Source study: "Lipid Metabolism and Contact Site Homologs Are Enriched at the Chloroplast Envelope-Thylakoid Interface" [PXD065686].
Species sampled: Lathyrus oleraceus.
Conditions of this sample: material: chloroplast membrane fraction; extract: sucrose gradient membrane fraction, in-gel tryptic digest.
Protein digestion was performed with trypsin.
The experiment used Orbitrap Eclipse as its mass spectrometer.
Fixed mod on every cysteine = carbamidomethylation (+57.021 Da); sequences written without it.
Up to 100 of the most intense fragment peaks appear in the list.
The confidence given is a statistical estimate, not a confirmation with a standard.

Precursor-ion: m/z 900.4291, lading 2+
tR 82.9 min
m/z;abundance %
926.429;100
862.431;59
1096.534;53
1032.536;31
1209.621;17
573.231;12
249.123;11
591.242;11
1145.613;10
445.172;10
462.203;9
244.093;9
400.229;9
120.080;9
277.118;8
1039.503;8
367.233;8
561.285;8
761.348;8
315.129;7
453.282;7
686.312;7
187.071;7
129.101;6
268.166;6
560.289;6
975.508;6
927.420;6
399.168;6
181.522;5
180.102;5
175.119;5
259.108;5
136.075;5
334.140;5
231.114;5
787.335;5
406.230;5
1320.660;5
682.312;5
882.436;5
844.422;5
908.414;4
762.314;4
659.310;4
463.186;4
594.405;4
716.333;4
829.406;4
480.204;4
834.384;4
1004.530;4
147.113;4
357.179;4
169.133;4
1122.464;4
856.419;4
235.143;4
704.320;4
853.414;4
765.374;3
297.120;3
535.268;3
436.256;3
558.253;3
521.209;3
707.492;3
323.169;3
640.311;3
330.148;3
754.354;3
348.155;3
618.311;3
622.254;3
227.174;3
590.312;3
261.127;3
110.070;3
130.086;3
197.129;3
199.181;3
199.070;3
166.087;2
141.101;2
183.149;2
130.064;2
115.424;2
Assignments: y8 = 926.43; y8-CH4SO = 862.43; y10 = 1096.53; y10-CH4SO = 1032.54; y11 = 1209.62; b5-H2O = 573.23; a2 = 249.12; b5 = 591.24; y11-CH4SO = 1145.61; b4-H2O = 445.17; int(DQ) = 244.09; immonium F = 120.08; b2 = 277.12; y9 = 1039.50; b7 = 761.35; int(ADQ) = 315.13; b6-H2O = 686.31; int(AD) = 187.07; y1-H2O = 129.10; int(GIP) = 268.17; b2-H2O = 259.11; int(FAD) = 334.14; y4 = 406.23; y12-NH3 = 1320.66; y6 = 682.31; y8-H2O = 908.41; b4 = 463.19; y1 = 147.11; int(DQI) = 357.18; b8-H2O = 856.42; b6 = 704.32; y7-CH4SO = 765.37; y5 = 535.27; int(PFM(ox)E) = 521.21; b3-H2O = 330.15; b3 = 348.16; y6-CH4SO = 618.31; int(PFM(ox)ET) = 622.25; y1-NH3 = 130.09
Hits:
1) EFADQIGIPFM(ox)ETSAK - 99%
Molecular formula: C80H122N18O27S
Calculated mass: 1798.8448 Da
Precursor error: -0.6 ppm
Source protein: Ras- protein RABD2a (KIW84_046334, A0A9D5AYG3)
Residues: 139-154
Neutral mass: 1798.844 Da
Stretches of unproven order: E1-F2, P9-F10, T13-A15